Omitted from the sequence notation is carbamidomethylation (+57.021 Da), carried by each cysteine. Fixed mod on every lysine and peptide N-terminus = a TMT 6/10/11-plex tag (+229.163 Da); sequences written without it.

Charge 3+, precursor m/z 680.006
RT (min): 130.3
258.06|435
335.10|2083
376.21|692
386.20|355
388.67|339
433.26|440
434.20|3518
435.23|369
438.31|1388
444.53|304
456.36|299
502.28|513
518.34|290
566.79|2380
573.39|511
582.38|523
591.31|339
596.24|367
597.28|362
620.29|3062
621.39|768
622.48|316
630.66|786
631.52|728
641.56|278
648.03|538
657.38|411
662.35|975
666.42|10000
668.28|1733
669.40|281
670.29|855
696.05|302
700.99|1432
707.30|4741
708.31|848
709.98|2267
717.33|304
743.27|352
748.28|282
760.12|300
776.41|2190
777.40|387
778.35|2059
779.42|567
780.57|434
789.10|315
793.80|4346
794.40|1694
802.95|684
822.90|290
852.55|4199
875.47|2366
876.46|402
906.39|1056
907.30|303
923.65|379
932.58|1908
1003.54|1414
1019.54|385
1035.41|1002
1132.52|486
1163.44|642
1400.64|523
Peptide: VDFANVQEQASWVCR
Conf.: 99%
Not ruled out: none found
Mods: only the fixed ones | Intensity explained: 80% | Source protein: MHC class II regulatory factor RFX1 (RFX1, P22670) | Position in protein: 781-795
Labelled peaks:
258.06|435 ?
335.10|2083 y(2)
376.21|692 ?
386.20|355 ?
388.67|339 ?
433.26|440 ?
434.20|3518 y(3)
435.23|369 y(3) isotope
438.31|1388 b(6)(2+)
444.53|304 ?
456.36|299 ?
502.28|513 b(7)(2+)
518.34|290 y(8)(2+)
566.79|2380 b(8)(2+)
573.39|511 ?
582.38|523 y(9)(2+)
591.31|339 b(3)
596.24|367 ?
597.28|362 ?
620.29|3062 y(4)
621.39|768 y(4) isotope
622.48|316 ?
630.66|786 ?
631.52|728 ?
641.56|278 ?
648.03|538 ?
657.38|411 b(10)-H2O(2+)
662.35|975 b(4)
666.42|10000 b(10)(2+)
668.28|1733 ?
669.40|281 ?
670.29|855 ?
696.05|302 ?
700.99|1432 b(11)-H2O(2+)
707.30|4741 y(5)
708.31|848 y(5) isotope
709.98|2267 b(11)(2+)
717.33|304 ?
743.27|352 ?
748.28|282 ?
760.12|300 ?
776.41|2190 b(5)
777.40|387 b(5) isotope
778.35|2059 y(6)
779.42|567 y(6) isotope
780.57|434 ?
789.10|315 ?
793.80|4346 b(12)-H2O(2+)
794.40|1694 ?
802.95|684 b(12)(2+)
822.90|290 ?
852.55|4199 b(13)(2+)
875.47|2366 b(6)
876.46|402 b(6) isotope
906.39|1056 y(7)
907.30|303 y(7) isotope
923.65|379 ?
932.58|1908 b(14)(2+)
1003.54|1414 b(7)
1019.54|385 ?
1035.41|1002 y(8)
1132.52|486 b(8)
1163.44|642 y(9)
1400.64|523 b(11)-H2O

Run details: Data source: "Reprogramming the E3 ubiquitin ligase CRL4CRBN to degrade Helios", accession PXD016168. Taxonomy: Homo sapiens. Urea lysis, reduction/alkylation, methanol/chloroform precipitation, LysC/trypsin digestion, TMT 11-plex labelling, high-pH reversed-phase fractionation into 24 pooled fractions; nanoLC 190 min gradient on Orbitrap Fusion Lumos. Experimental condition: run type: fraction series; strain: Jurkat; material: cells; health: T-cell acute lymphoblastic leukemia cell line; time: 4 hours; tmt channels: vehicle (DMSO) x3, ALV1 1 µM, ALV2 1 µM; fraction: 1. For digestion, trypsin was used. Mass spectrometer Orbitrap Fusion Lumos, fragmentation CID. Fragment masses are of low resolution, good to about 0.5 m/z.